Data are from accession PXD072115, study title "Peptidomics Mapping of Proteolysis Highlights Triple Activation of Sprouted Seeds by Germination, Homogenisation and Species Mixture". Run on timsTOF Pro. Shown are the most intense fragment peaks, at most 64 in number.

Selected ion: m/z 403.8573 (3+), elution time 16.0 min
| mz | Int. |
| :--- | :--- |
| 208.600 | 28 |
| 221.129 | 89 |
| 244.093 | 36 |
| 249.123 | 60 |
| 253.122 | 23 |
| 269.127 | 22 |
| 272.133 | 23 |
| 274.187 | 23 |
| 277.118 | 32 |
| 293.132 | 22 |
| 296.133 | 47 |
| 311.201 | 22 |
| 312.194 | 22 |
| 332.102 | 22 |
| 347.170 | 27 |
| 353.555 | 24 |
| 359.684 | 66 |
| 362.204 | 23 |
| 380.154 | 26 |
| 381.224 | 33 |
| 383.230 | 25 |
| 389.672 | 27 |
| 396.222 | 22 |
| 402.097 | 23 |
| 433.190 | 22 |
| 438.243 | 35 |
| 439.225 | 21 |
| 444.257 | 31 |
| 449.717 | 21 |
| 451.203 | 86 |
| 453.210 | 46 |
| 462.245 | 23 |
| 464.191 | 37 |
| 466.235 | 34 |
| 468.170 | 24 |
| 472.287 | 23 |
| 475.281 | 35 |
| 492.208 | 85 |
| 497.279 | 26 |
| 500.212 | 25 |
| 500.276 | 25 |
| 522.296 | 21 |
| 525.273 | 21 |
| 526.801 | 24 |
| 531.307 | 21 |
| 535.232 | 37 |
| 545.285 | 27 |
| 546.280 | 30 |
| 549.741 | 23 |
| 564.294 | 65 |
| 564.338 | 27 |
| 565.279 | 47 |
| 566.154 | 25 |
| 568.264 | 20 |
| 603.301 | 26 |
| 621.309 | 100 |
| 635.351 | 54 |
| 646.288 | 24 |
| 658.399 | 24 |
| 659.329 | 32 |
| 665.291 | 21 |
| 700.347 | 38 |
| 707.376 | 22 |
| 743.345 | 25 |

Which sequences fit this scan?
TFENPGLTGHH
Reliability: 0.99

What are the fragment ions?
a2 = 221.13; b2 = 249.12; y2 = 293.13; TGH internal = 296.13; y7²⁺ = 359.68; y4-H2O = 433.19; y4 = 451.20; b4 = 492.21; y5-H2O = 546.28; y5 = 564.29; y6-H2O = 603.30; y6 = 621.31; b6 = 646.29; y7-H2O = 700.35

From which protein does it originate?
Dehydrin DHN3 (DHN, A0A1S2Z0P8, Cicer arietinum), residues 46 to 56.

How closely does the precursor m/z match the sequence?
The error is -6.1 ppm relative to the theoretical m/z of 403.8598.

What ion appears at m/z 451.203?
The signal at m/z 451.203 is annotated y4: the last 4 residues (TGHH), charge 1+.